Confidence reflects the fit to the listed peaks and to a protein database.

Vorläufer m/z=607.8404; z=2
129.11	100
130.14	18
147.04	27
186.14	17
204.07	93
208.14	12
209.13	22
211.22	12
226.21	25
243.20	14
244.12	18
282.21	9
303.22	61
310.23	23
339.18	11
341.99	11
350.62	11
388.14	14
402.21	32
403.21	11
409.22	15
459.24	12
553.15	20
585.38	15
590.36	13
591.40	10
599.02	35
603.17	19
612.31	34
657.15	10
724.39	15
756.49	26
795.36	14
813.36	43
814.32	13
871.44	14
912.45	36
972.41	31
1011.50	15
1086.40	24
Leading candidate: KNTDGSPIVVGK, confident, 99%
Chemical formula: C52H91N15O18
Theoretical neutral mass: 1213.6667 Da
Mass error: -0.3 ppm
Matched intensity: 74%
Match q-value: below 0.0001
Protein match: Uncharacterized protein (SPN3US_0215, G5DEV8)
Residues: 25-36
Protein's organism: Salmonella phage
Residues whose order the peaks leave open: G5-S6, P7-I8
Assignments: 129.11 is y1-H2O; 147.04 is y1; 186.14 is y2-H2O; 204.07 is y2; 226.21 is b2-NH3; 243.20 is b2; 303.22 is y3; 350.62 is b7^2 or y7^2; 402.21 is y4; 403.21 is y4+i; 459.24 is b4; 599.02 is precursor-H2O^2; 603.17 is b6; 612.31 is y6; 756.49 is y8; 795.36 is b8-H2O; 813.36 is b8; 814.32 is b8+i; 871.44 is y9; 912.45 is b9; 972.41 is y10; 1011.50 is b10; 1086.40 is y11

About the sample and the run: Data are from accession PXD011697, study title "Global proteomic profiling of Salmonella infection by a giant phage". The sample comes from Salmonella phage SPN3US. Sample conditions: material: cells; medium: M9CA medium with glucose. The protein sample was treated with trypsin for digestion. Which instrument? Orbitrap Fusion Lumos. Fragments were measured at unit resolution, so match them within 0.5 m/z.